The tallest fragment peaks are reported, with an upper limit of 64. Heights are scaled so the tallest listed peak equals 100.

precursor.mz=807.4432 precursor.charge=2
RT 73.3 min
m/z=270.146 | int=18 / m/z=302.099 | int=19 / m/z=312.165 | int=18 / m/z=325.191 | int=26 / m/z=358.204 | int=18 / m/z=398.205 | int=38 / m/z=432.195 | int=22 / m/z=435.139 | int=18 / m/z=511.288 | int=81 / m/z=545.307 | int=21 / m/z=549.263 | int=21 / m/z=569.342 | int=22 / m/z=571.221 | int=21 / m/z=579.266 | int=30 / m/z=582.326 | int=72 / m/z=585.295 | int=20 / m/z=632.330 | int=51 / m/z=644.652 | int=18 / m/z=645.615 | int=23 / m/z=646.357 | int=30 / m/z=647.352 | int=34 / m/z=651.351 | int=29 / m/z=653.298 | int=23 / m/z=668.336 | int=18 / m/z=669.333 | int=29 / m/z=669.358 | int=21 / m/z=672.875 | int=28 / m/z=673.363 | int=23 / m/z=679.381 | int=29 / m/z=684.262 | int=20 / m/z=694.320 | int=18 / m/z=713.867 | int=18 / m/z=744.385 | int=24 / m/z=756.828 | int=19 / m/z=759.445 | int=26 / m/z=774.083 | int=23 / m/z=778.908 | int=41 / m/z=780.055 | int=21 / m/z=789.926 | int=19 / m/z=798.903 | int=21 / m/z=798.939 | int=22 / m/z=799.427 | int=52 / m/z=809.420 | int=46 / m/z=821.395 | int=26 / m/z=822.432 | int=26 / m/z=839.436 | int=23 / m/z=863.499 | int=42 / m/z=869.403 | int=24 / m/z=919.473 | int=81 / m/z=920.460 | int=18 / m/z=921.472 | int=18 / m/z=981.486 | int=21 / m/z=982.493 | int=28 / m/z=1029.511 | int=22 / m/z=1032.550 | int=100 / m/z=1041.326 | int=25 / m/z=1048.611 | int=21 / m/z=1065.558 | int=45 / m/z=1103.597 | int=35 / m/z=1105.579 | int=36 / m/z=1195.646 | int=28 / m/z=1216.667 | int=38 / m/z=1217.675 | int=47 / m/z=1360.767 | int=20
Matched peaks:
545.307  y4
646.357  y5 +T
759.445  y6 +L
919.473  y7 +C(cam)
1032.550  y8 +L
1103.597  y9 +A
1216.667  y10 +L
672.875  y11++ +Q
270.146  b3 +TPA
398.205  b4 +Q
511.288  b5 +L
582.326  b6 +A
798.939  precursor-NH3++
1217.675  y10 iso1
Proposed sequence: TPAQLALC(cam)LTQLER
Confidence: very strong
Other possibilities: none
PTMs: carbamidomethylation on C8
Molecular formula: C69H120N20O22S
Theoretical neutral mass: 1612.8607 Da
Error: +6.9 ppm
Bond coverage: 8 of 13
Observed mass: 1612.872 Da

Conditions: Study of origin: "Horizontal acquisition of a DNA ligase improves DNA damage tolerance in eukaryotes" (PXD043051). The sample comes from Adineta vaga. Experimental condition: material: whole animal soluble protein extract. Digestion enzyme: trypsin. The measurements were made on timsTOF Pro.